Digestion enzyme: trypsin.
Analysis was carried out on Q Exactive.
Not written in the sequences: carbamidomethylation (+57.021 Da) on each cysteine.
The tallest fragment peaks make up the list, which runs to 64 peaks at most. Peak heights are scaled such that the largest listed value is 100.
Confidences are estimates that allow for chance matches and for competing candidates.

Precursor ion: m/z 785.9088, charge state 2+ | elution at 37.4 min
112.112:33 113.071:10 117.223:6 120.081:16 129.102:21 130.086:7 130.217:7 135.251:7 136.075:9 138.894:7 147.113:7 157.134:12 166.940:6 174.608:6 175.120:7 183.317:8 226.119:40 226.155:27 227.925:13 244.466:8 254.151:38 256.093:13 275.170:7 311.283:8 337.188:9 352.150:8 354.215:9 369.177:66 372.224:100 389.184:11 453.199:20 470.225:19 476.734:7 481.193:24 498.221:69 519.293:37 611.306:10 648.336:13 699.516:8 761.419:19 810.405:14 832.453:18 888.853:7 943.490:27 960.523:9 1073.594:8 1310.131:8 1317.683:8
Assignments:
| m/z | ion |
|---|---|
| 112.112 | a1 |
| 120.081 | immonium F |
| 129.102 | y1-H2O |
| 130.086 | y1-NH3 |
| 147.113 | y1 |
| 226.119 | PQ internal |
| 226.155 | a2 |
| 254.151 | b2 |
| 275.170 | y2 |
| 352.150 | b3-NH3 |
| 354.215 | y3-H2O |
| 369.177 | b3 |
| 372.224 | y3 |
| 470.225 | a4 |
| 481.193 | b4-NH3 |
| 498.221 | b4 |
| 519.293 | y4 |
| 611.306 | b5 |
| 648.336 | y5 |
| 761.419 | y6 |
| 810.405 | b7 |
| 832.453 | y7 |
| 943.490 | y8-NH3 |
| 960.523 | y8 |
| 1073.594 | y9 |
What it could be:
#1 (+26)-INDEIQALEFPQK - 0.85
Modified residues: an acetaldehyde adduct on the N-terminus | Calculated monoisotopic mass: 1569.8039 Da